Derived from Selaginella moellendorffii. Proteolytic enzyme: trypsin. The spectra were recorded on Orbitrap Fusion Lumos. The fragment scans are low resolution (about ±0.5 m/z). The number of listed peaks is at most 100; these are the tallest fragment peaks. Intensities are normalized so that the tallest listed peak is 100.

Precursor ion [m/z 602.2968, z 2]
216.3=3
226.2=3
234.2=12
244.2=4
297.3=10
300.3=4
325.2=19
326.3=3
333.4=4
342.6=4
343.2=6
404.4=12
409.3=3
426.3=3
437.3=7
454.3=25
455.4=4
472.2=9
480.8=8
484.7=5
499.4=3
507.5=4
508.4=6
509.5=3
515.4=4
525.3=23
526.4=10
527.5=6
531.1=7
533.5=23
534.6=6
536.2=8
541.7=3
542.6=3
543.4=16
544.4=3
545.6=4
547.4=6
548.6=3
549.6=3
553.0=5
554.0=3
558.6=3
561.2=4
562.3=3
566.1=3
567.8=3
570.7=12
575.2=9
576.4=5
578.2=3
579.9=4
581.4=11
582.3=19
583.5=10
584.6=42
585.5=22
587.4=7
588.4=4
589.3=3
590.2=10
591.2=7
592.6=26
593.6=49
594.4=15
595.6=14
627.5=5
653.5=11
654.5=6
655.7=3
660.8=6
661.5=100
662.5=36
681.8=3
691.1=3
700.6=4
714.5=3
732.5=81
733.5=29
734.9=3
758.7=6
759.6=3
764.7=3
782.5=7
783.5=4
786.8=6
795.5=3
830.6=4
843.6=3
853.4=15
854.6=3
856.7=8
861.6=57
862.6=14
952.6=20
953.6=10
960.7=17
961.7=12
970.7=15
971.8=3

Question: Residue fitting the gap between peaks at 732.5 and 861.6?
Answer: The two peaks differ by 129.1; this matches glutamate (E), residue mass 129.0.

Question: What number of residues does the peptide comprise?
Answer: The peptide has 12 residues.

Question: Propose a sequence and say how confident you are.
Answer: ENVEAGAEAVSK
Confidence: 99%

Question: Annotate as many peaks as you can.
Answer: y2 +SK = 234.2, y3 +V = 333.4, y4 +A = 404.4, y5 +E = 533.5, y7 +GA = 661.5, y8 +A = 732.5, y9 +E = 861.6, y10 +V = 960.7, b2 +EN = 244.2, b3 +V = 343.2, b4 +E = 472.2, b5 +A = 543.4, b10 = 970.7, y6-NH3 = 587.4, y8-H2O = 714.5, b2-H2O = 226.2, b3-H2O = 325.2, b4-H2O = 454.3, b5-H2O = 525.3, b6-H2O = 582.3, b7-H2O = 653.5, b8-H2O = 782.5, b9-H2O = 853.4, b10-H2O = 952.6, precursor-H2O^2 = 593.6, y5 isotope = 534.6, b5 isotope = 544.4, y7 isotope = 662.5, y8 isotope = 733.5, y9 isotope = 862.6, b10-H2O isotope = 953.6, y10 isotope = 961.7, b10 isotope = 971.8